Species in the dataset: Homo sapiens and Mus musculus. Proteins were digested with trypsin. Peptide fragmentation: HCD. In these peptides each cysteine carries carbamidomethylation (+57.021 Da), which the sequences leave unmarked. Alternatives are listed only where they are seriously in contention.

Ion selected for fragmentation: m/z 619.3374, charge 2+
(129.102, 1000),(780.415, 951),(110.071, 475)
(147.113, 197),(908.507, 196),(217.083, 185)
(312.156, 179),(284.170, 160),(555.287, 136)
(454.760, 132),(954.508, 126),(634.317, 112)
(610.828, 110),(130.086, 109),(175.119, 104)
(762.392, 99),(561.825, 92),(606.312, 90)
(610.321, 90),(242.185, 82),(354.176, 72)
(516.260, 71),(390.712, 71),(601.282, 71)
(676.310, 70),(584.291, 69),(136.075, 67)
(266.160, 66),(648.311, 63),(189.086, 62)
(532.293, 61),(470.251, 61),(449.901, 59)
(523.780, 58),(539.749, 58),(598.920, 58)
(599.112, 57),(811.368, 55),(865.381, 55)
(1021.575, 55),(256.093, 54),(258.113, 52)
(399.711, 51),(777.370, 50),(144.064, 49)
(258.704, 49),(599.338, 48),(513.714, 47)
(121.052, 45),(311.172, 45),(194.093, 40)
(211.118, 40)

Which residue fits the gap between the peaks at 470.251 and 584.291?
They sit 114.040 apart, and that matches asparagine (N) (residue mass 114.043).

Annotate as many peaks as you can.
110.071: imm H; 129.102: y1-H2O; 130.086: y1-NH3; 147.113: y1; 189.086: a2; 217.083: b2; 242.185: int. IK; 266.160: y2-H2O; 284.170: y2; 311.172: int. PVN; 312.156: b3-H2O; 390.712: y6(2+); 454.760: y7(2+); 470.251: y3; 561.825: y9(2+); 584.291: y4; 610.828: prec-NH3(2+); 780.415: y6; 908.507: y7; 954.508: b8

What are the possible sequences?
DTIKPVNWHK, probability 99%